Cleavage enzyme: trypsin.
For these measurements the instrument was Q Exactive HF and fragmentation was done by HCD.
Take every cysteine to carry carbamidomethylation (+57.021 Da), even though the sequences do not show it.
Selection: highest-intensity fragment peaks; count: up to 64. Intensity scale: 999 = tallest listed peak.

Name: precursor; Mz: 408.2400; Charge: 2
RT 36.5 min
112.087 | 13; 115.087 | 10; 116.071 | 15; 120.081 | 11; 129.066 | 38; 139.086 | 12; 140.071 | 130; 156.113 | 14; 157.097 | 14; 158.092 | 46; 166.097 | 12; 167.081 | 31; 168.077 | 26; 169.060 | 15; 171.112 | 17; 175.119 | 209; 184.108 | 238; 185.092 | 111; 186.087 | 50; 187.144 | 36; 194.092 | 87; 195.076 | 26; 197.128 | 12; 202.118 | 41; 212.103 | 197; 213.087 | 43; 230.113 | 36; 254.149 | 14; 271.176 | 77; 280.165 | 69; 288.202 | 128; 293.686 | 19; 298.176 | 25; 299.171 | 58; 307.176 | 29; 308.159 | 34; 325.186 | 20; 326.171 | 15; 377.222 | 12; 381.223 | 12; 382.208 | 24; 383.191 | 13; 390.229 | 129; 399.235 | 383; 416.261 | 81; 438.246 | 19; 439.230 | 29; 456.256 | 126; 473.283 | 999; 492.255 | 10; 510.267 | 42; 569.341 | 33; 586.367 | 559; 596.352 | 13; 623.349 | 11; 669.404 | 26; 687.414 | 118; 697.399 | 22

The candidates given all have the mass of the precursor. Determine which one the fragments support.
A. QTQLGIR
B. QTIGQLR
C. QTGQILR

B
Matched b and y ions: 6 for A, 8 for B and 6 for C.

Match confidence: near certain, 99%
Assignments:
112.09: immonium R-NH3
158.09: y1-NH3
171.11: int. IG
175.12: y1
186.09: int. GQ
202.12: a2
212.10: b2-H2O
213.09: b2-NH3
230.11: b2
271.18: y2-NH3
288.20: y2
293.69: y5^2
299.17: int. IGQ
325.19: b3-H2O
326.17: b3-NH3
382.21: b4-H2O
383.19: b4-NH3
399.24: p-H2O^2
416.26: y3
456.26: y4-NH3
473.28: y4
510.27: b5-H2O
569.34: y5-NH3
586.37: y5
623.35: b6-H2O
669.40: y6-H2O
687.41: y6